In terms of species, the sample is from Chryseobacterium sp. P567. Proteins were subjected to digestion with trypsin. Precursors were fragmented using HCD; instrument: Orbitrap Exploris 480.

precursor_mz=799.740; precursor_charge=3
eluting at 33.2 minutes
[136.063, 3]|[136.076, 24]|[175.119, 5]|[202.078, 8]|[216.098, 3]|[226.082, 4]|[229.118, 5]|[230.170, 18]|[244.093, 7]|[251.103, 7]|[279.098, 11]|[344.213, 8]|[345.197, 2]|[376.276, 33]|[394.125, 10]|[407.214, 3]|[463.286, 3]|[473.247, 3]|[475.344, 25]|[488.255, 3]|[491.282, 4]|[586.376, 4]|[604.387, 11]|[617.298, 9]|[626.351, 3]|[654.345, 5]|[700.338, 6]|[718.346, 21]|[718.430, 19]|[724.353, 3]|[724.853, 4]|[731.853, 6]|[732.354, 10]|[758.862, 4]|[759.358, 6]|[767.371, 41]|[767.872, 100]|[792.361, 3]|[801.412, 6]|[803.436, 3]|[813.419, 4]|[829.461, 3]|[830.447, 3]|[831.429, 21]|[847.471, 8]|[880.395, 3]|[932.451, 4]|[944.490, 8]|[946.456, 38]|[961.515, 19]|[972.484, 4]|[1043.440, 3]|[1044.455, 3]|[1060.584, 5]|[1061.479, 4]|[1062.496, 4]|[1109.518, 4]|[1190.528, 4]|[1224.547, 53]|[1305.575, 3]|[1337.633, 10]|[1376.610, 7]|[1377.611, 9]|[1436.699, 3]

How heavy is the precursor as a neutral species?
The neutral mass is 2396.198 Da, from (m/z − 1.00728) × 3.

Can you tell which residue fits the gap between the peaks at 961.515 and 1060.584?
A gap of 99.069 fits valine (V), residue mass 99.068.

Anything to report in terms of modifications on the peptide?
Yes; a TMT 6/10/11-plex tag on the N-terminus and a TMT 6/10/11-plex tag on K16.

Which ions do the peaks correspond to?
m/z 376.276: y1
m/z 475.344: y2
m/z 604.387: y3
m/z 718.430: y4
m/z 847.471: y5
m/z 961.515: y6
m/z 1060.584: y7
m/z 488.255: b2
m/z 617.298: b3
m/z 718.346: b4
m/z 831.429: b5
m/z 946.456: b6
m/z 1109.518: b7
m/z 1224.547: b8
m/z 1337.633: b9
m/z 1436.699: b10
m/z 586.376: y3-H2O
m/z 829.461: y5-H2O
m/z 830.447: y5-NH3
m/z 944.490: y6-NH3
m/z 700.338: b4-H2O
m/z 813.419: b5-H2O
m/z 803.436: a5
m/z 216.098: int. NE-CO
m/z 226.082: int. NE-H2O
m/z 229.118: int. ID
m/z 244.093: int. NE
m/z 251.103: int. DY-CO
m/z 279.098: int. DY
m/z 394.125: int. DYD
m/z 136.076: imm(Y)
m/z 230.170: intact tag

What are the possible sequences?
(+229.16)-EEETIDYDLVNENEVK(+229.16) [0.99]

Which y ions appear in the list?
y1, y2, y3, y4, y5, y6 and y7.

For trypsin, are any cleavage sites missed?
Missed cleavages: none.

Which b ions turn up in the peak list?
b2, b3, b4, b5, b6, b7, b8, b9 and b10.